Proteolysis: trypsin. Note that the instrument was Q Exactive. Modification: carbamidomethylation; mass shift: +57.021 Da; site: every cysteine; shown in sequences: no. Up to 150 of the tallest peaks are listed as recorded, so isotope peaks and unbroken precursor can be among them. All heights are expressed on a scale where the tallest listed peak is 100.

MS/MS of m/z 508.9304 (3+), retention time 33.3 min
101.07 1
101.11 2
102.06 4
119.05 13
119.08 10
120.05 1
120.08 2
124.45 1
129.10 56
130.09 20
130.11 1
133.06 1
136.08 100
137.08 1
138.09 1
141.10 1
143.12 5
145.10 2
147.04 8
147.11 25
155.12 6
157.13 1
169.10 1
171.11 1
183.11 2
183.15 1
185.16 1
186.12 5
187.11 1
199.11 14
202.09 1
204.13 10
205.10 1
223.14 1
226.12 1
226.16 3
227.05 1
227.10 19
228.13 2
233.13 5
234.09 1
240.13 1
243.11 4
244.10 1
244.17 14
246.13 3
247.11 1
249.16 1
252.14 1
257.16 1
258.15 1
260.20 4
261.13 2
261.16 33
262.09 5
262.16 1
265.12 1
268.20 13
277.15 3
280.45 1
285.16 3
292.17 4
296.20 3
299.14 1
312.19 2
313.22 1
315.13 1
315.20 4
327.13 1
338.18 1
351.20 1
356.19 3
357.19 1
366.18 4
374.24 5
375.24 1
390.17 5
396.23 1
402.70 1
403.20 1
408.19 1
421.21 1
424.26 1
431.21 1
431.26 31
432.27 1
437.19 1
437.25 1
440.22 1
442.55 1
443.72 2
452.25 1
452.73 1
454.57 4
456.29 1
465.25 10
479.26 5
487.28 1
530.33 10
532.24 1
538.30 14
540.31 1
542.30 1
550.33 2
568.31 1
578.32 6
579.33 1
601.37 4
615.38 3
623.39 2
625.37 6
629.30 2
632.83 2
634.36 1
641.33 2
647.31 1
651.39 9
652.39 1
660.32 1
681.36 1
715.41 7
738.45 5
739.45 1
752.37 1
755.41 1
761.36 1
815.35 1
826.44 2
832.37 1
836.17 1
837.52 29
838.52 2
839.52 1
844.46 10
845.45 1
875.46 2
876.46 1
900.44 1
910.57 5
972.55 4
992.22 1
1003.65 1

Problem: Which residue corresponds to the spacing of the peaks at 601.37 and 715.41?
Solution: The spacing comes out at 114.04. That corresponds to asparagine (N), residue mass 114.04.

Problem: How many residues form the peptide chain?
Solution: The peptide has 14 residues.

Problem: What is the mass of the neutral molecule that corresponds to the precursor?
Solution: 1523.769 Da. Working: subtract the proton mass 1.00728 from the m/z, then multiply by 3.

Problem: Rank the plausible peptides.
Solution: YPEYKENAVGIGGK (0.99)

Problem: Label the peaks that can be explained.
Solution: 136.08 imm(Y) | 129.10 y(1)-H2O | 261.16 y(3) | 431.26 y(5) | 147.11 y(1) | 130.09 y(1)-NH3 | 227.10 int(PE) | 199.11 int(PE-CO) | 844.46 y(9) | 530.33 y(6) | 204.13 y(2) | 715.41 y(8) | 233.13 a(2) | 390.17 b(3) | 374.24 y(4) | 143.12 int(AV-CO) | 186.12 y(2)-H2O | 972.55 y(10) | 292.17 int(YK) | 102.06 imm(E) | 601.37 y(7) | 454.57 y(13)^3 | 285.16 int(NAV) | 261.13 b(2) | 101.11 imm(K) | 826.44 y(9)-H2O | 632.83 y(12)^2 | 228.13 int(AVG) | 421.21 int(EYK) | 403.20 int(EYK-H2O) | 240.13 int(KE-H2O) | 171.11 int(AV) | 681.36 y(13)^2 | 187.11 y(2)-NH3 | 568.31 y(11)^2 | 244.10 int(EN) | 315.13 int(ENA) | 262.16 y(3) isotope | 258.15 int(KE) | 137.08 imm(Y) isotope | 130.11 y(1)-H2O isotope | 845.45 y(9) isotope | 432.27 y(5) isotope | 375.24 y(4) isotope